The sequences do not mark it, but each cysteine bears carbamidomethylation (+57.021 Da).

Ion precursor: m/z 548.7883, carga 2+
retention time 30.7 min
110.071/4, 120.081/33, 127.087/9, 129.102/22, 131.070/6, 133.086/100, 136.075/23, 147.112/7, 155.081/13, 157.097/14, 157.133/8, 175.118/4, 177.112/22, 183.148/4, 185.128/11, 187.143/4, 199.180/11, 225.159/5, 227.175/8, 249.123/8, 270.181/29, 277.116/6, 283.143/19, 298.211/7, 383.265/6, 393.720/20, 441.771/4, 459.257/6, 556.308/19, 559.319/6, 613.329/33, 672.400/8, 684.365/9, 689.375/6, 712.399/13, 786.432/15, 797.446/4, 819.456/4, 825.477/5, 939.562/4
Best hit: FYPGVSDALK, 90%
Chemical formula: C52H77N11O15 | Error: +1.8 ppm | Share of listed intensity explained: 27% | Cleavages seen: 3 of 9 | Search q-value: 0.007 | Protein match: Ribosomal RNA small subunit methyltransferase G (At2g45990, A0A178W200) | Precursor neutral mass: 1095.562 Da | Order not fixed by the main ion series: F1-Y2, G4-L9
Assignments:
120.081  imm(F)
129.102  y1-H2O
136.075  imm(Y)
147.112  y1
283.143  a2
393.720  y8(2+)
689.375  y7
786.432  y8

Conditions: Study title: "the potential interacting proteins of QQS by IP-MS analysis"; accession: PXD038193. Organism(s): Arabidopsis thaliana. Conditions of this sample: material: anthers; time: flower stage 12-15; genotype: QQS overexpression (35S:QQS-Flag); extract: anti-FLAG immunoprecipitation. Proteolytic enzyme: trypsin. Instrument = LTQ; fragmentation = HCD.